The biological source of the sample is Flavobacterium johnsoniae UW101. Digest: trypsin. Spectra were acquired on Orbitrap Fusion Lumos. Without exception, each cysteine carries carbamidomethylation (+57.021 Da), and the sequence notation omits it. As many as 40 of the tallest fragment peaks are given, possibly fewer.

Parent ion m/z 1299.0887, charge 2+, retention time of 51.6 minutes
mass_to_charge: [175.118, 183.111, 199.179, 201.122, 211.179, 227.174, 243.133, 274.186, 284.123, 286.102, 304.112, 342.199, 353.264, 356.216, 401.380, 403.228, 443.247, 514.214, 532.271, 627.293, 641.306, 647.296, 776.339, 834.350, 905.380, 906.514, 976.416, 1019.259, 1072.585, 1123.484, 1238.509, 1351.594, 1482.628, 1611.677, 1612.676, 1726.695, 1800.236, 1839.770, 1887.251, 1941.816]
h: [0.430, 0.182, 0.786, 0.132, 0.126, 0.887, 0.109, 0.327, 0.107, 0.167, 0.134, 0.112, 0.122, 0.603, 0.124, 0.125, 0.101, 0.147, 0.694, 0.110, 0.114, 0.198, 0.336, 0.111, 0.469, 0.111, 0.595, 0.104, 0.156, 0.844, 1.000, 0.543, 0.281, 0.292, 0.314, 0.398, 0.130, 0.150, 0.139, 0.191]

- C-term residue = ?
  Arginine, R.

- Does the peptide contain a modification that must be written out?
  No, none.

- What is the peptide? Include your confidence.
  LLEVSDTLDEMIDFAEEDEEVR
P(correct): 99%

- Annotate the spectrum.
  175.12 [y1] | 199.18 [a2] | 227.17 [b2] | 243.13 [internal LE] | 274.19 [y2] | 286.10 [internal SDT-H2O] | 304.11 [internal SDT] | 342.20 [internal LEV] | 356.22 [b3] | 403.23 [y3] | 532.27 [y4] | 647.30 [y5] | 776.34 [y6] | 905.38 [y7] | 976.42 [y8] | 1123.48 [y9] | 1238.51 [y10] | 1351.59 [y11] | 1482.63 [y12] | 1611.68 [y13] | 1612.68 [y13 isotope] | 1726.70 [y14] | 1839.77 [y15]

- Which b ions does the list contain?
  b2 and b3.

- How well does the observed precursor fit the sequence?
  Using the theoretical m/z of 1299.0942, one obtains an error of -4.2 ppm.

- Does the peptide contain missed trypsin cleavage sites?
  The peptide contains none.